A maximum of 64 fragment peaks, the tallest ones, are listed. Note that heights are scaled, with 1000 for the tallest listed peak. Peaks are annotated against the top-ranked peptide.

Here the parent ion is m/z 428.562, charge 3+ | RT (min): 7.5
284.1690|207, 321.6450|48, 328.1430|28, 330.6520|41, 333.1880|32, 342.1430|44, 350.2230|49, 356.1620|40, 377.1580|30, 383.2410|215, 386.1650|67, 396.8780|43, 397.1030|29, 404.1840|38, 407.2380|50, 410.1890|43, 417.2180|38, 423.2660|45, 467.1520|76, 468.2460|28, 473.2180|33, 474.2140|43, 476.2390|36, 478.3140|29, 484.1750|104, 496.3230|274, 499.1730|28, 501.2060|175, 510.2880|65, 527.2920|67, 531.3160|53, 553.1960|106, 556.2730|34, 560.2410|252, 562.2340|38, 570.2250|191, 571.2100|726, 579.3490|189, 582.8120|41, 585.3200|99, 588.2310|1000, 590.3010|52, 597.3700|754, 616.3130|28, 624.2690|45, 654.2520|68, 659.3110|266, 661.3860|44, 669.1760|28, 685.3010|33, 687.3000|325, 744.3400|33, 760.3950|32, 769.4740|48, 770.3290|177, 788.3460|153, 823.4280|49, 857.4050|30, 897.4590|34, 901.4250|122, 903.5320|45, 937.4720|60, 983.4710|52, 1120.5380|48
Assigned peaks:
| m/z | ion |
|---|---|
| 284.1690 | y2 |
| 383.2410 | y3 |
| 386.1650 | b7-NH3 2+ |
| 478.3140 | y4-H2O |
| 484.1750 | b4-NH3 |
| 496.3230 | y4 |
| 501.2060 | b4 |
| 560.2410 | a5 |
| 570.2250 | b5-H2O |
| 571.2100 | b5-NH3 |
| 579.3490 | y5-H2O |
| 585.3200 | y10 2+ |
| 588.2310 | b5 |
| 597.3700 | y5 |
| 659.3110 | a6 |
| 687.3000 | b6 |
| 770.3290 | b7-H2O |
| 788.3460 | b7 |
| 901.4250 | b8 |
| 983.4710 | b9-NH3 |
| 1120.5380 | b10-NH3 |
Proposed peptide: NDRDSVTLVHK
Confidence: 99%
Modifications: none; Elemental formula: C53H90N18O19; Calculated mass: 1282.6630 Da; Peptide ends: one end was not made by the enzyme

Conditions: Enzyme: trypsin. Analysis was carried out on timsTOF Pro.